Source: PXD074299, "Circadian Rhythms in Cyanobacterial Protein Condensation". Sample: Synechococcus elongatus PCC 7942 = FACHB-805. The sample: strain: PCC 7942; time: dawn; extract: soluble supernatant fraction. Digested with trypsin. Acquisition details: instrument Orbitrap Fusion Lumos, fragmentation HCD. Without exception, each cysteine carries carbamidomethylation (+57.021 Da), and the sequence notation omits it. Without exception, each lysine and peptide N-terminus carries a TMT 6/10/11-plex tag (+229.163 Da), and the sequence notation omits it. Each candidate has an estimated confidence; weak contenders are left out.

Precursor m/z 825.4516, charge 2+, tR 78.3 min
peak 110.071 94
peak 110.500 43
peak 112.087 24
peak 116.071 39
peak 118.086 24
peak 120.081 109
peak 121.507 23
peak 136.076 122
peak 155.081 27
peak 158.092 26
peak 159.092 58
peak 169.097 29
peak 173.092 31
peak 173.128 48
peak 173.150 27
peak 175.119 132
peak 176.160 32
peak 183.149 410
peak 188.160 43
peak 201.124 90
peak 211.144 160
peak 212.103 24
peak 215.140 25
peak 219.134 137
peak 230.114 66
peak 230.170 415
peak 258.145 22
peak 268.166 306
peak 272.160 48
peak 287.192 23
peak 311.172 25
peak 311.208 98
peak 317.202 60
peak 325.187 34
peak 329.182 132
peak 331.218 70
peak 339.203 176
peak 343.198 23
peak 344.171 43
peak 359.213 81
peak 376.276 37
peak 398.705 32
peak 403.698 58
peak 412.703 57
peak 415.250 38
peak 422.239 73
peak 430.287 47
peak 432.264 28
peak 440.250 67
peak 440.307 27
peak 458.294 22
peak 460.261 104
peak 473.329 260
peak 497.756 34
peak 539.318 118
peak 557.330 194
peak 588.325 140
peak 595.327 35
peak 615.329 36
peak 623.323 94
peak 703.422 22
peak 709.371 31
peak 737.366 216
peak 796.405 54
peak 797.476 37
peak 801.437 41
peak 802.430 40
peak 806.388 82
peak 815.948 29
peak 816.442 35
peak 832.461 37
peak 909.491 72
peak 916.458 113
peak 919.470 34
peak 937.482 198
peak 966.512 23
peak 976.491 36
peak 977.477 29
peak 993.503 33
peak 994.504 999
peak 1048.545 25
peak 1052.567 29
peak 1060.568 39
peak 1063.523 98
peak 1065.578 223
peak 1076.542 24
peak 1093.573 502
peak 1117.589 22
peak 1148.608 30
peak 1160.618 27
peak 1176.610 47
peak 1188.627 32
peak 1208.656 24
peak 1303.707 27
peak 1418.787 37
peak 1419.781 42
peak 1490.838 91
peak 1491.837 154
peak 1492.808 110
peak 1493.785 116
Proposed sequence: ETYNSLGVPIGATV
Estimated probability: 99%
Precursor mass error: +0.7 ppm
Bond coverage: 10 of 13
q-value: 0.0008
Observed mass: 1648.889 Da
Ions assigned: 118.086 [y1], 136.076 [imm Y], 201.124 [y2-18], 212.103 [int. GAT-18], 219.134 [y2], 230.114 [int. GAT], 230.170 [intact tag], 258.145 [int. SLG], 268.166 [int. PIG], 272.160 [y3-18], 329.182 [y4-18], 331.218 [a1], 339.203 [int. PIGA], 343.198 [int. IGAT], 359.213 [b1], 432.264 [a2], 440.250 [int. PIGAT], 460.261 [b2], 539.318 [y6-18], 557.330 [y6], 595.327 [a3], 623.323 [b3], 709.371 [a4], 737.366 [b4], 806.388 [b5-18], 816.442 [p-18^2], 909.491 [a6], 919.470 [b6-18], 937.482 [b6], 966.512 [a7], 976.491 [b7-18], 977.477 [b7-17], 994.504 [b7], 1065.578 [a8], 1076.542 [b8-17], 1093.573 [b8], 1303.707 [b10]